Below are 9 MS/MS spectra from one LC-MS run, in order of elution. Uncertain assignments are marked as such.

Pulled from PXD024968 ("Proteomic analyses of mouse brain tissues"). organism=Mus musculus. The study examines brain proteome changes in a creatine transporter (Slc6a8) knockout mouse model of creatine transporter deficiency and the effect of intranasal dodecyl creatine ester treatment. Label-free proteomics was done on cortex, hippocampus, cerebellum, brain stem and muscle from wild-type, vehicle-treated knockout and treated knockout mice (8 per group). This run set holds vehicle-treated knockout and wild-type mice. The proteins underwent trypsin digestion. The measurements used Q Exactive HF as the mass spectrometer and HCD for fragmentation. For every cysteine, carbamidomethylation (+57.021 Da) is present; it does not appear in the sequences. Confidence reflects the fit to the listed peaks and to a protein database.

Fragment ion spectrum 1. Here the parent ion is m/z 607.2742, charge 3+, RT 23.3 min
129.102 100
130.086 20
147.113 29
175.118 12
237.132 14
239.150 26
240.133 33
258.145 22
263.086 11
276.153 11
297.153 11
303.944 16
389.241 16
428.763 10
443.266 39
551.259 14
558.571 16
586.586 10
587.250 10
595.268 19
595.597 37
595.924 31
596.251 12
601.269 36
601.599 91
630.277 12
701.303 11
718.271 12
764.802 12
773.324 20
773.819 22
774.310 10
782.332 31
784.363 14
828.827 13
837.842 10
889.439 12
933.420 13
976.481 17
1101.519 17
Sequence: QKYEETQAELEASQK with a potassium ion in place of a proton (+37.956 Da) (unlocalised)
Confidence in the match: 0.40
Next best: -
Precursor neutral mass: 1818.801 Da
Explained peaks:
y1: 147.113
y13 2+: 782.332
b13 2+: 773.324
y1-H2O: 129.102
y1-NH3: 130.086
y2-NH3: 258.145
y13-NH3 2+: 773.819
b2-H2O: 239.150
b2-NH3: 240.133
b13-NH3 2+: 764.802
b14-NH3 2+: 828.827
precursor-H2O 3+: 601.269
precursor-NH3 3+: 601.599

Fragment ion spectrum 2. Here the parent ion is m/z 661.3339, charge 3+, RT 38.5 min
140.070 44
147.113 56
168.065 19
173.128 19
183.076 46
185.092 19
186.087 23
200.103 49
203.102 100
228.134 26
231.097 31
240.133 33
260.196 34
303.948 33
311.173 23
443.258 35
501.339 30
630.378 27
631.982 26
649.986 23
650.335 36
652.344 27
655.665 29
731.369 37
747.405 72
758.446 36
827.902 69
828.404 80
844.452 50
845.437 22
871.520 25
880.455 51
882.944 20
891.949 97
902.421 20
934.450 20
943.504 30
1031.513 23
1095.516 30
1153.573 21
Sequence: AQKDEEKMEIQEIQLK + a sodium ion in place of a proton (+21.982 Da) (site open)
Confidence in the match: 0.90
Next best: -
Source protein: Tropomyosin alpha-1 chain (Tpm1, P58771); Precursor neutral mass: 1980.980 Da
Explained peaks:
y1: 147.113
y2: 260.196
y4: 501.339
y5: 630.378
y6: 758.446
y7: 871.520
y13 2+: 827.902
y14 2+: 891.949
b2: 200.103
y14-H2O 2+: 882.944
b2-NH3: 183.076
b3-NH3: 311.173
precursor-NH3 3+: 655.665
y13 2+ M+1: 828.404

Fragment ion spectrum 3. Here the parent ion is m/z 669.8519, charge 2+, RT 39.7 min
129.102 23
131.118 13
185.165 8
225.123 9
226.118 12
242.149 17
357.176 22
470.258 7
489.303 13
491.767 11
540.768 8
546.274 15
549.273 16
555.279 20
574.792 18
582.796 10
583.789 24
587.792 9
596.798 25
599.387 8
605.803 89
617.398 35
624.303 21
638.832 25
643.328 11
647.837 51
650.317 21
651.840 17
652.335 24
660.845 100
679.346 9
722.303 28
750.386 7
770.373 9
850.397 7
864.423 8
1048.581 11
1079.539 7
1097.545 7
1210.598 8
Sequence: LQDLVDKLQTK and a calcium ion in place of two protons (+37.947 Da), position not fixed by the fragments
Confidence in the match: 0.90
Next best: -
Source protein: Myosin-4 (Myh4, Q5SX39); Precursor neutral mass: 1337.689 Da
Explained peaks:
y4: 489.303
y5: 617.398
y6: 770.373
y8 2+: 491.767
y9: 1097.545
y9 2+: 549.273
b2: 242.149
b3: 357.176
b4: 470.258
b6: 722.303
b7: 850.397
b9 2+: 546.274
b10 2+: 596.798
y1-H2O: 129.102
y5-H2O: 599.387
y9-H2O: 1079.539
y9-NH3 2+: 540.768
b2-NH3: 225.123
b10-H2O 2+: 587.792
precursor-H2O 2+: 660.845

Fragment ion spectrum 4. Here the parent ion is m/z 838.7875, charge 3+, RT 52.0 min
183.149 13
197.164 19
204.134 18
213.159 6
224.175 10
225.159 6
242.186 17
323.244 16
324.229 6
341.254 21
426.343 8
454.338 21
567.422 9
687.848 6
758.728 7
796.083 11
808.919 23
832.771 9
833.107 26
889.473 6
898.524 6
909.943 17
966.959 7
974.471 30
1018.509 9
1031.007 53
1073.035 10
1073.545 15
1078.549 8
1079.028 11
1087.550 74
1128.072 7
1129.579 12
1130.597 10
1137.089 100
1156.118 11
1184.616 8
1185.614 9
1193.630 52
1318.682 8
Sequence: LKSLEAEILQLQ(+0.98)EELASSERAR
Confidence in the match: 0.30
Next best: LKSLEAEILQ(+0.98)LQEELASSERAR, probability 0.25
Precursor neutral mass: 2513.341 Da
Explained peaks (first sequence):
y8: 889.473
y9: 1018.509
y20 2+: 1137.089
b2: 242.186
y10-H2O: 1129.579
y20-H2O 2+: 1128.072
b2-H2O: 224.175
b2-NH3: 225.159
precursor-H2O 3+: 832.771
precursor-NH3 3+: 833.107

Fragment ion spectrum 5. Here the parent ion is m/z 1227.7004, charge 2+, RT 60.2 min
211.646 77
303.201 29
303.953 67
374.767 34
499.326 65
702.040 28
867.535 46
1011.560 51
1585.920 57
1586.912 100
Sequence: TMKAPPIEPAPTPIAAPVTAPVVGK via the M+1 peak
Confidence in the match: 0.60
Next best: -
Precursor neutral mass: 2453.386 Da (M+1 peak)
Explained peaks:
y3: 303.201
y5: 499.326
y9: 867.535
y17: 1585.920
y17 M+1: 1586.912

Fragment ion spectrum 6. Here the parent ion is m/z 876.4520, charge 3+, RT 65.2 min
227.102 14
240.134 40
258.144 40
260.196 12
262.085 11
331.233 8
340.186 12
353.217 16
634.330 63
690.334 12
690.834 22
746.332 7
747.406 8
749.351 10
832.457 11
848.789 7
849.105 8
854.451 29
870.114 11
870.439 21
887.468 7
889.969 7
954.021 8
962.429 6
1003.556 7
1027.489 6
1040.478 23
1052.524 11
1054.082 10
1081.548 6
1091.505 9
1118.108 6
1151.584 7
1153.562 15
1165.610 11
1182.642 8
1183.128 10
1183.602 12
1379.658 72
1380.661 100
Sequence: NM(+15.99)EQTVKDLQHRLDEAEQLALK via the M+2 peak
Confidence in the match: 0.99
Next best: -
Molecular formula: C110H185N33O39S; Precursor neutral mass: 2626.334 Da (M+2 peak); Residues whose order the peaks leave open: N1-M2, L9-E17, L21-K22
Explained peaks:
y2: 260.196
y3: 331.233
y14 2+: 832.457
y15 2+: 889.969
y16 2+: 954.021
y17 2+: 1003.556
y18 2+: 1054.082
y19 2+: 1118.108
y20 2+: 1182.642
b2: 262.085
b8: 962.429
b17 2+: 1027.489
b18 2+: 1091.505
precursor-CH4SO 3+: 854.451
precursor-NH3 3+: 870.114

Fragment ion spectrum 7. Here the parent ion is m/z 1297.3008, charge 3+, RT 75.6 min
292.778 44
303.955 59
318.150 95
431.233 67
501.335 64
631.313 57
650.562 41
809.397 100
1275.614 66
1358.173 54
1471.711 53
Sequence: M(+15.99)VALMQEKNDLQLQVQAEADGLADAEERCDQLIK via the M+1 peak
Confidence in the match: 0.60
Next best: -
Precursor neutral mass: 3888.881 Da (M+1 peak)
Explained peaks:
y4: 501.335
y10 2+: 631.313
y14 2+: 809.397
y26 2+: 1471.711
b3: 318.150
b4: 431.233

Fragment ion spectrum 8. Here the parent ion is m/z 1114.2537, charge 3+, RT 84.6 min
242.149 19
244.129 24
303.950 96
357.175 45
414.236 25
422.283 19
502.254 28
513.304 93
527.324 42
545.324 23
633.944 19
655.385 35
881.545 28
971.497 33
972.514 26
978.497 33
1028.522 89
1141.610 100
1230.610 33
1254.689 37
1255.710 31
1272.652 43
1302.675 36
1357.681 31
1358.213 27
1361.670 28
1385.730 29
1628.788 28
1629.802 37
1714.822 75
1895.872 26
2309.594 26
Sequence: VADKIQLINNM(+15.99)LDKVN(+0.98)EMIIGGGMAFTFLK
Confidence in the match: 0.85
Next best: -
Molecular formula: C149H246N36O44S3; Source protein: Phosphoglycerate kinase 1 (Pgk1, P09411); Precursor neutral mass: 3339.739 Da; Residues whose order the peaks leave open: V1-K4, N9-V15, N16-E17, G22-K30
Explained peaks:
y9: 971.497
y10: 1028.522
y11: 1141.610
y12: 1254.689
y13: 1385.730
y15: 1629.802
y22 2+: 1230.610
b4: 414.236
b5: 527.324
b6: 655.385
b8: 881.545
b17 2+: 978.497
int IQ: 242.149
int DK: 244.129

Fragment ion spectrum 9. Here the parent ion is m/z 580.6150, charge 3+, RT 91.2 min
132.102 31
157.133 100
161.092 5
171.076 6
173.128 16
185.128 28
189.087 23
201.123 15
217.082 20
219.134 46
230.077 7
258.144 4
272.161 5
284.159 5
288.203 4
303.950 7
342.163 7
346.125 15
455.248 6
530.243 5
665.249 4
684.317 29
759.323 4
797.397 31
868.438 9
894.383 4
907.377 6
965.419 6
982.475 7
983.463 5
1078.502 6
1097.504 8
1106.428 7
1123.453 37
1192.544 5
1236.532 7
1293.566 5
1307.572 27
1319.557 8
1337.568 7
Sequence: AISEELDNALNDITSL + a sodium ion in place of a proton (+21.982 Da) (site open)
Confidence in the match: 0.90
Next best: -
Source protein: Tropomyosin beta chain (Tpm2, P58774); Precursor neutral mass: 1738.823 Da
Explained peaks:
y1: 132.102
y2: 219.134
y6: 684.317
y7: 797.397
y8: 868.438
y9: 982.475
y10: 1097.504
b2: 185.128
b3: 272.161
b5: 530.243
b12: 1307.572
y2-H2O: 201.123
a2: 157.133
int TS-CO: 161.092
int TS-H2O: 171.076
int TS: 189.087
int SE: 217.082
int DN: 230.077
int SEE: 346.125